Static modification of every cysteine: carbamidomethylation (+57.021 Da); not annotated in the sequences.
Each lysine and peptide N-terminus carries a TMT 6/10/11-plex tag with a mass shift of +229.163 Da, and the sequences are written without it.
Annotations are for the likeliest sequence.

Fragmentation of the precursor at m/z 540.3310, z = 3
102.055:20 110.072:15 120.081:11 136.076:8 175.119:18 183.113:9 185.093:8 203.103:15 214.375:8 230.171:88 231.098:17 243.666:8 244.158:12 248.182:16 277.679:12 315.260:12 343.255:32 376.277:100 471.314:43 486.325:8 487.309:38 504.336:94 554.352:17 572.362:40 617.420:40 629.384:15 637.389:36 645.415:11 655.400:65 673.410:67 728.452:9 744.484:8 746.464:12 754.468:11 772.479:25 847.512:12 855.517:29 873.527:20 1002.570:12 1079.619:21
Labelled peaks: 376.277 [y1 +K], 504.336 [y2 +Q], 617.420 [y3 +L], 746.464 [y4 +E], 847.512 [y5 +T], 343.255 [b1 +I], 471.314 [b2 +Q], 572.362 [b3 +T], 673.410 [b4 +T], 772.479 [b5 +V], 873.527 [b6 +T], 1002.570 [b7 +E], 486.325 [y2-H2O], 487.309 [y2-NH3], 244.158 [y2-NH3^2], 728.452 [y4-H2O], 554.352 [b3-H2O], 655.400 [b4-H2O], 754.468 [b5-H2O], 855.517 [b6-H2O], 315.260 [a1], 645.415 [a4], 744.484 [a5], 185.093 [internal TT-H2O], 203.103 [internal TT], 231.098 [internal TE], 102.055 [imm E], 230.171 [whole tag]
Ranked matches:
  IQTTVTELQK | 99%
Theoretical neutral mass: 1617.9707 Da | Mass error: +0.3 ppm | Intensity explained: 83% | Backbone bonds with an ion: 9 of 9 | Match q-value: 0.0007 | Organism: Homo sapiens

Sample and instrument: This one is from Homo sapiens. Sample details: strain: iPSC line with NKX2-1 GFP and SFTPC tdTomato reporters; material: iPSC-derived alveolar epithelial type 2 cells; genotype: doxycycline-inducible KRAS G12D in AAVS1; extract: whole proteome; tmt mix: doxycycline vs vehicle. Protease: trypsin. Instrument | Q Exactive HF-X. Fragments with a clear isotope pattern were recalculated as singly charged ions.